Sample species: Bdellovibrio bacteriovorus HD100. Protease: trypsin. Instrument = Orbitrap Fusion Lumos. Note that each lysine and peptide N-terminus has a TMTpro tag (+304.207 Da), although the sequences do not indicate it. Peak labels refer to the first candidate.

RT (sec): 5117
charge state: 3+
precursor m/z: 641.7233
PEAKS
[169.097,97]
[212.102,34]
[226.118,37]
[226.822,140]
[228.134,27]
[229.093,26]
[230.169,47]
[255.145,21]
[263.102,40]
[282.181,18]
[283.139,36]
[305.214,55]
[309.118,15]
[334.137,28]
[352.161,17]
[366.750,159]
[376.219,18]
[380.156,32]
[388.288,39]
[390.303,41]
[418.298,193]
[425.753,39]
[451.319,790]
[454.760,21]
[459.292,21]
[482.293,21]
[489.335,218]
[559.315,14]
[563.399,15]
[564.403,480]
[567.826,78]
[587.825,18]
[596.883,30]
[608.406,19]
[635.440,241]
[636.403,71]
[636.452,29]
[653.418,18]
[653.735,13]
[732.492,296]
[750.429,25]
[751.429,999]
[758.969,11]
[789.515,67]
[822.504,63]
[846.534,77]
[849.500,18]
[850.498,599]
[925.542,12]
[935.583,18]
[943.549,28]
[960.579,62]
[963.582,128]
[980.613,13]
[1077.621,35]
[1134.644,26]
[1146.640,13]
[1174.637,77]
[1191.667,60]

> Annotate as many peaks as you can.
169.097 = internal PA; 212.102 = internal GGP; 226.118 = internal GPA; 228.134 = internal IN; 229.093 = internal NGG; 263.102 = internal FD; 282.181 = internal PAL; 283.139 = internal GGPA; 305.214 = whole tag; 334.137 = internal AFD; 366.750 = y4++; 390.303 = a1; 418.298 = b1; 451.319 = y1; 489.335 = b2; 564.403 = y2; 608.406 = a3; 635.440 = y3; 636.403 = b3; 732.492 = y4; 751.429 = b4; 789.515 = y5; 822.504 = a5; 846.534 = y6; 850.498 = b5; 935.583 = a6; 943.549 = y7-NH3; 960.579 = y7; 963.582 = b6; 1077.621 = b7; 1134.644 = b8; 1174.637 = b9-NH3; 1191.667 = b9

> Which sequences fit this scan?
LAFDVINGGPALK
Estimated probability: 99%

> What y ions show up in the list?
y1, y2, y3, y4, y5, y6 and y7.

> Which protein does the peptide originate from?
Putative membrane protein (Bd0152, Q6MRD6), residues 351 to 363.

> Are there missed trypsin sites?
No missed sites.

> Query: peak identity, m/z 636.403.
At m/z 636.403 the ion is b3, which denotes the first 3 residues (LAF), charge 1+.